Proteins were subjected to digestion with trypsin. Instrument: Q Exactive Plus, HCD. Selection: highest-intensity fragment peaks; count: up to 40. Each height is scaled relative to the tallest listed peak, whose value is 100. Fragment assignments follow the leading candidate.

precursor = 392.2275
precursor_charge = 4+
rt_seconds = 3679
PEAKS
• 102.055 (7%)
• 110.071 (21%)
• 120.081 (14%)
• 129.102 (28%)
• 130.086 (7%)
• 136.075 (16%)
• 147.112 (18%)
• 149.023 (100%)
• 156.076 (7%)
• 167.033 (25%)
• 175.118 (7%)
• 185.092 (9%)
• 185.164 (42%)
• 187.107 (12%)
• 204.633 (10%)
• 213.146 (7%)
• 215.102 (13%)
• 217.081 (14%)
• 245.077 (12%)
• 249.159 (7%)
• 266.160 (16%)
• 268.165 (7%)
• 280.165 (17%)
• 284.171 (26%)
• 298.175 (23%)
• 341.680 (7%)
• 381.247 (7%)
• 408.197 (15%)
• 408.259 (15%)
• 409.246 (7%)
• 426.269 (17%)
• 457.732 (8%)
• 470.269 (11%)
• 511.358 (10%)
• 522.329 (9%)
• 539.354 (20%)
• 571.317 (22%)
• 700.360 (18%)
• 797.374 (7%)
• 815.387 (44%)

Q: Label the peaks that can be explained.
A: 147.112 y(1); 284.171 y(2); 470.269 y(4); 571.317 y(5); 700.360 y(6); 815.387 y(7); 408.197 y(7)++; 457.732 y(8)++; 426.269 b(4); 539.354 b(5); 129.102 y(1)-H2O; 130.086 y(1)-NH3; 266.160 y(2)-H2O; 341.680 y(6)-H2O++; 797.374 y(7)-H2O; 408.259 b(4)-H2O; 409.246 b(4)-NH3; 204.633 b(4)-H2O++; 522.329 b(5)-NH3; 511.358 a(5); 185.092 internal PS; 187.107 internal SV; 215.102 internal VD; 217.081 internal DE-CO; 245.077 internal DE; 280.165 internal LPS-H2O; 298.175 internal LPS; 102.055 Imm-E; 110.071 Imm-H

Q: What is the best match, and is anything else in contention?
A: KLPSILVDETSVHK
Probability: 0.99

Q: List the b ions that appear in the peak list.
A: b4 and b5.